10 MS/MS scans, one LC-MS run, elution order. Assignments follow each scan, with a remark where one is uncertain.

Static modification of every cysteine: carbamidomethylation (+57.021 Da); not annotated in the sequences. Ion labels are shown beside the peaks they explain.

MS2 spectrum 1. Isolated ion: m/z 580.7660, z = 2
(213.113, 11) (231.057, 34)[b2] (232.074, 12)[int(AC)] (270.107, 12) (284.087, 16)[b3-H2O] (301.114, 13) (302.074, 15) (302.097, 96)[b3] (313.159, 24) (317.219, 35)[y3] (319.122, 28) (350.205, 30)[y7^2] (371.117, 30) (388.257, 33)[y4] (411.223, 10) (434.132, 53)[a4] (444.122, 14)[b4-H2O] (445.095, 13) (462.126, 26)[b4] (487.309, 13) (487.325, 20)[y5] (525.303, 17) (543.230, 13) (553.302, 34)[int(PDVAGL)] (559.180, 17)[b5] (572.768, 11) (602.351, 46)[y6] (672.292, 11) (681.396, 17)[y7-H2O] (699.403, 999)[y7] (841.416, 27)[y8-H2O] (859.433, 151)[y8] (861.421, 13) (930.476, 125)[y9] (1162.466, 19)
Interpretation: DDACPDVAGLK
Reliability: 99%
Other contenders: none
Intensity explained: 88% | Bonds covered: 7 of 10

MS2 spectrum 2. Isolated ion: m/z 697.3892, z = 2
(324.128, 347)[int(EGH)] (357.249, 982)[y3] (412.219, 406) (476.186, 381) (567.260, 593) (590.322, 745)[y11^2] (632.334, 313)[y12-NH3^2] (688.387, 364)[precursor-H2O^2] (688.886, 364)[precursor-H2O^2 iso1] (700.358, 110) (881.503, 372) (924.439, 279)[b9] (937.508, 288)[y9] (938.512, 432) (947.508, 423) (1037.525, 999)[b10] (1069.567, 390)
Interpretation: LTLEGHESGLPIK
Reliability: 90%
Other contenders: none
Intensity explained: 60% | Bonds covered: 4 of 12 | From protein: SusC-like TonB-dependent receptor (Fjoh_0665, A5FM73)

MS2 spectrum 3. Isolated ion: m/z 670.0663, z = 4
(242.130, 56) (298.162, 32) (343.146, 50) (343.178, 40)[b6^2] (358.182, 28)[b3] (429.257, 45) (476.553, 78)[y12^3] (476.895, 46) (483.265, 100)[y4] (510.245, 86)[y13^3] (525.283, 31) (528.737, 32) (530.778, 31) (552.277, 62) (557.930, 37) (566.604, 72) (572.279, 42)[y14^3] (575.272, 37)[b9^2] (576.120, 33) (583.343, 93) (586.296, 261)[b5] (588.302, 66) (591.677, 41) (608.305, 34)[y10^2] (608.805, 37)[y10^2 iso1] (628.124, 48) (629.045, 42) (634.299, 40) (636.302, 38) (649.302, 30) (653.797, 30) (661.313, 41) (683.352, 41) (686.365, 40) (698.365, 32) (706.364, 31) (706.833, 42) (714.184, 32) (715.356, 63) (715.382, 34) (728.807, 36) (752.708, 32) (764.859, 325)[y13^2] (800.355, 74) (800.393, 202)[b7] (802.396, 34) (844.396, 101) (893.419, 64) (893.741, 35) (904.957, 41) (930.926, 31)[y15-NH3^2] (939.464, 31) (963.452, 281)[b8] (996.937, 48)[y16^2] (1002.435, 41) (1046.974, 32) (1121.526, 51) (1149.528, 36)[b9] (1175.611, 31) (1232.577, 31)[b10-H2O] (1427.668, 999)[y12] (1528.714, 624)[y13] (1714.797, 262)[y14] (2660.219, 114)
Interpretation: RSNVEVDYWTPDNRDAEFPNPR
Reliability: 90%
Other contenders: none
Intensity explained: 64% | Bonds covered: 9 of 21 | From protein: TonB-linked outer membrane protein, SusC/RagA family (SAMN05444388_11739, A0A1M5VFT2)

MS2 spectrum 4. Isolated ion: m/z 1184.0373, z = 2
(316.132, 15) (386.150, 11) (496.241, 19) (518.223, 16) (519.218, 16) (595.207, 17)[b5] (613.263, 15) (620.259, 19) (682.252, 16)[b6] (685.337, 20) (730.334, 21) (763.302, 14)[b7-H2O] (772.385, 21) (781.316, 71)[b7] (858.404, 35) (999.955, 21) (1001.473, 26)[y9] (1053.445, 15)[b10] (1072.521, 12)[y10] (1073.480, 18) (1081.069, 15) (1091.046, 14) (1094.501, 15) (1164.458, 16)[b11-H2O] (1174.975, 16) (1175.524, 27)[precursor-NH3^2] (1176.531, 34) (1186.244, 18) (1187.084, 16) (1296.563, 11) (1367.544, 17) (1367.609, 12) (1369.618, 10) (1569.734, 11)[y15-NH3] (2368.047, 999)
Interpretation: ADYNMSVGQSELASGQAYYNAK
Reliability: 90%
Other contenders: none
Intensity explained: 14% | Bonds covered: 6 of 21 | From protein: Iron complex outermembrane recepter protein (SAMN05444388_101451, A0A1M5GK54)

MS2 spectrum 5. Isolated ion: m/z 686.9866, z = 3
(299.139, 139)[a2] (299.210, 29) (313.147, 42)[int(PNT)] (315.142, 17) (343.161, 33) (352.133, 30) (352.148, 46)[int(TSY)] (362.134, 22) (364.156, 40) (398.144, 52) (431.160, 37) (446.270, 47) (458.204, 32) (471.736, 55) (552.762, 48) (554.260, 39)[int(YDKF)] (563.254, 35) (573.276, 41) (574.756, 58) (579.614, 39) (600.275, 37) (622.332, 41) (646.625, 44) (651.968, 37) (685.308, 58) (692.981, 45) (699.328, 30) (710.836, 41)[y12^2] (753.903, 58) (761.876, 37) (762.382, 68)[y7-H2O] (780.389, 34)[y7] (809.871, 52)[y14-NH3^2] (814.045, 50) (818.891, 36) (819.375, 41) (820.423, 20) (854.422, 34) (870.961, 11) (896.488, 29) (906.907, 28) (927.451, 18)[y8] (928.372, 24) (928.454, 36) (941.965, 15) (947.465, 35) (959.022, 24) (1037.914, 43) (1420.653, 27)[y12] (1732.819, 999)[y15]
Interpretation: YYPNTSYDKFINSFDGK
Reliability: 90%
Other contenders: none
Intensity explained: 51% | Bonds covered: 4 of 16

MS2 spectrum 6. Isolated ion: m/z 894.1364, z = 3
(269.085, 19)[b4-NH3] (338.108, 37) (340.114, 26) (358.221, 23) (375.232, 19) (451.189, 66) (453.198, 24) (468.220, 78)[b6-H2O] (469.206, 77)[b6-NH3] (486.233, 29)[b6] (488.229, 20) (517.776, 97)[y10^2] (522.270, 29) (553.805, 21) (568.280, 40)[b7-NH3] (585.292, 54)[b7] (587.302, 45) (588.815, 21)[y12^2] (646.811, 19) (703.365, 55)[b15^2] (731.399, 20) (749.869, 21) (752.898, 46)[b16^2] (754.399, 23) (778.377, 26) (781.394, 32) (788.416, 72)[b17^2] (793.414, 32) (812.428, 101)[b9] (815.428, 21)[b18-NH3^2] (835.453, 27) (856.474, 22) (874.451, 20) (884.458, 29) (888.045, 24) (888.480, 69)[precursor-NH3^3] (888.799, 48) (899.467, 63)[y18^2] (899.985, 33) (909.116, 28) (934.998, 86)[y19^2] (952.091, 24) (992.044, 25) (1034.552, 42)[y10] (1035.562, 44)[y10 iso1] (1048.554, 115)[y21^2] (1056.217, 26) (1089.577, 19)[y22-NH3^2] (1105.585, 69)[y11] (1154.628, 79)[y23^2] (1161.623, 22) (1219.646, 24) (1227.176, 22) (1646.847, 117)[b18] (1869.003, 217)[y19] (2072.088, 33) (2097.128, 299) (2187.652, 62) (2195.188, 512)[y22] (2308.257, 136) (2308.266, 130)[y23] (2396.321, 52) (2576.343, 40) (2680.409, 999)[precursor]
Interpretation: NGGGSIVNIASIHGQVAAPLSPAYTASK
Reliability: 90%
Other contenders: none
Intensity explained: 69% | Bonds covered: 9 of 27 | From protein: NAD(P)-dependent dehydrogenase, short-chain alcohol dehydrogenase family (SAMN05444388_10357, A0A1M5KFU3)

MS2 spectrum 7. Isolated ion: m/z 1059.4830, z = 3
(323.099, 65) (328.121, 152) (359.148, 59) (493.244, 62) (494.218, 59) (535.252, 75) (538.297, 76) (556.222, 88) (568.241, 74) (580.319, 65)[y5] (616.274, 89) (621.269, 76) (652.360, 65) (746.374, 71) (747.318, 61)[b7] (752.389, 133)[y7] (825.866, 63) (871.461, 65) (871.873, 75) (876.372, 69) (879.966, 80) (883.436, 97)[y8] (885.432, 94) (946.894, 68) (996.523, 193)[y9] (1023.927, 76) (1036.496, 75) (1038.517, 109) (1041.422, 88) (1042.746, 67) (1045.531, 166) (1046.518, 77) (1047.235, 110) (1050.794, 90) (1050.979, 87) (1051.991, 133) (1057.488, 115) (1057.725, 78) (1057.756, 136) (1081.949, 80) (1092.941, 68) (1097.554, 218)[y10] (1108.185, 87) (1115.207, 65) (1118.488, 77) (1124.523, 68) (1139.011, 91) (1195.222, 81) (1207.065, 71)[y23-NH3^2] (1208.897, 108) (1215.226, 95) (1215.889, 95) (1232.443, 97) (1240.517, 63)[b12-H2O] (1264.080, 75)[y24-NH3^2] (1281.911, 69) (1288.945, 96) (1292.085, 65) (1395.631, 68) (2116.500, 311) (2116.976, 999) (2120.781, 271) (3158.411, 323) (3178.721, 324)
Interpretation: STVTDENGGYSFSNVEAGTYTIMATNVGYK
Reliability: 60%
Other contenders: none

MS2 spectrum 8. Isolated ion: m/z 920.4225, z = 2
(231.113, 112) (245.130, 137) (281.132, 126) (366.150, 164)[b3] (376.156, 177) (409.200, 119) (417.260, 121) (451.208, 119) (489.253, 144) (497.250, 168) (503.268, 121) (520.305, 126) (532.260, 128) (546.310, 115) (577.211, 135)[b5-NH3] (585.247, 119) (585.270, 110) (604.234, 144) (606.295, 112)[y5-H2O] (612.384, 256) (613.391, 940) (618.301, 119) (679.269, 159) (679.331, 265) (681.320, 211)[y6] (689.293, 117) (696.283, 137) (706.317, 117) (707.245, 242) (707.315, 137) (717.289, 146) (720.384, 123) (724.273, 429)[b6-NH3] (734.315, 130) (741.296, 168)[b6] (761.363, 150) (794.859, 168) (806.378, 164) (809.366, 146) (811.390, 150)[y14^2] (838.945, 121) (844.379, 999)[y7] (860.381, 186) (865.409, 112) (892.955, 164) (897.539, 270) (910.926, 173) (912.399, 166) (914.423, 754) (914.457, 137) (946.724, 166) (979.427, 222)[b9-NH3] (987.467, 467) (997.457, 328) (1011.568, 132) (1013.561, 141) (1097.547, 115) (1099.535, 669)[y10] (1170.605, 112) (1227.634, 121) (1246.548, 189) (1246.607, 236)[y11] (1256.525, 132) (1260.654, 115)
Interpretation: MSFNNFLAAYGQSDFK
Reliability: 90%
Other contenders: none
Intensity explained: 26% | Bonds covered: 6 of 15

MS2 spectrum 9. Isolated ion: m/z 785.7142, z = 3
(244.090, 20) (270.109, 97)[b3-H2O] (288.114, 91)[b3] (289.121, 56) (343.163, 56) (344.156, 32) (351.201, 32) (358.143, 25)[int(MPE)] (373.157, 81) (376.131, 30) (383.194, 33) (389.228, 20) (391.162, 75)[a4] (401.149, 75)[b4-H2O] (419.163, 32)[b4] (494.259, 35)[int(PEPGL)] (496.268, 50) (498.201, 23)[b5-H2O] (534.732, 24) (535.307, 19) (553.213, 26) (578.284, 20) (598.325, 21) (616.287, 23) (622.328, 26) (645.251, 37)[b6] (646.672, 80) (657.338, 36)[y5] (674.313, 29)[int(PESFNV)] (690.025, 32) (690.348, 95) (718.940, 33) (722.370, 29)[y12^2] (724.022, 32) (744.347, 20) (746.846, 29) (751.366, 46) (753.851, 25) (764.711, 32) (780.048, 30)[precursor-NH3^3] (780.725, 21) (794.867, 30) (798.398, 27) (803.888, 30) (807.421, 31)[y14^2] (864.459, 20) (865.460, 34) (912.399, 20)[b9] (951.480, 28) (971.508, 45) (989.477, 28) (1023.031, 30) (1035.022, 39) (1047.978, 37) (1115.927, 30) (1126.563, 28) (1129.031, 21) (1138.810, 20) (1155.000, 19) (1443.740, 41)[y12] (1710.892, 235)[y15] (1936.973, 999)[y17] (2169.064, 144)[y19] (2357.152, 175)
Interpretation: GETMPEPGLPESFNVLMHELK
Reliability: 90%
Other contenders: none
Intensity explained: 56% | Bonds covered: 7 of 20 | From protein: DNA-directed RNA polymerase subunit beta (rpoB, A5FIJ3)

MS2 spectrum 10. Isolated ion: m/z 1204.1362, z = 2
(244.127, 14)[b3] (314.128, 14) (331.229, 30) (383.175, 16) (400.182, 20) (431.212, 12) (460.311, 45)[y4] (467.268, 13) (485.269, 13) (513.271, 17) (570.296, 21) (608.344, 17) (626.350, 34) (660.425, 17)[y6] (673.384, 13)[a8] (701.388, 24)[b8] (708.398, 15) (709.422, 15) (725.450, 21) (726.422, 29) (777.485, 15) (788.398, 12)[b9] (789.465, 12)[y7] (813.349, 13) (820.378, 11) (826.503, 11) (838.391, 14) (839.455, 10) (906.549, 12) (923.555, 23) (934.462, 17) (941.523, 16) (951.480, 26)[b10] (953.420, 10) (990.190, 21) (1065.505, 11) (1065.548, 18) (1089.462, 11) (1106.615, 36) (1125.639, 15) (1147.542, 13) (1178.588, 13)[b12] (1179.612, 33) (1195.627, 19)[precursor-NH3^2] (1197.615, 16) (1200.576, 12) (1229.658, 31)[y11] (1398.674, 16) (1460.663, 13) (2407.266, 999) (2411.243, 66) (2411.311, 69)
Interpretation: GVSGSSILSYLNPDDIESITVLK
Reliability: 90%
Other contenders: none
Intensity explained: 11% | Bonds covered: 8 of 22 | From protein: SusC-like TonB-dependent receptor (Fjoh_3945, A5FCW4)

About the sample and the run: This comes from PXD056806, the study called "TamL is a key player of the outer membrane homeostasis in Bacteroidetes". Species: Flavobacterium johnsoniae. Sample conditions: medium: CYE medium. Proteins were digested with trypsin. Which instrument? timsTOF Pro.